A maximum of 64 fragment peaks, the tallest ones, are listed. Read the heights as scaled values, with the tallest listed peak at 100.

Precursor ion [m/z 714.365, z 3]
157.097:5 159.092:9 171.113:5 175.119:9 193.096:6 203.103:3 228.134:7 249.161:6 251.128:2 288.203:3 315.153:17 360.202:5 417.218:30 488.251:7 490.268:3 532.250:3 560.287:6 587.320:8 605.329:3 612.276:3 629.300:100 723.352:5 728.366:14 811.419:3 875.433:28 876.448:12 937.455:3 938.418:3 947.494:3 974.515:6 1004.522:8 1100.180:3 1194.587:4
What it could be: {"YIQTVWGVGYVFVPDGNAR": "99%"}
Modified residues: none; Elemental formula: C101H145N25O27; Share of listed intensity explained: 83%; Bonds covered: 11 of 18; Residues the ladder does not order: Y1-V5, W6-V8, N17-A18
Identified fragments: int(GV) = 157.097; imm. W = 159.092; y1 = 175.119; a2 = 249.161; y6(2+) = 315.153; y3 = 360.202; y4 = 417.218; b4-H2O = 488.251; y5 = 532.250; y10-H2O(2+) = 560.287; b5-H2O = 587.320; b5 = 605.329; y6-NH3 = 612.276; y6 = 629.300; y7 = 728.366; y8 = 875.433; b8 = 947.494; y9 = 974.515; b9 = 1004.522; y11 = 1194.587

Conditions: The sample derives from Pseudomonas aeruginosa BWHPSA046. Sample conditions: strain: PAO1; material: total cell lysate; extract: streptavidin enrichment of desthiobiotin-clicked proteins. Cleavage enzyme: trypsin. These spectra were measured on Q Exactive Plus. Fragments with a clear isotope pattern were recalculated as singly charged ions.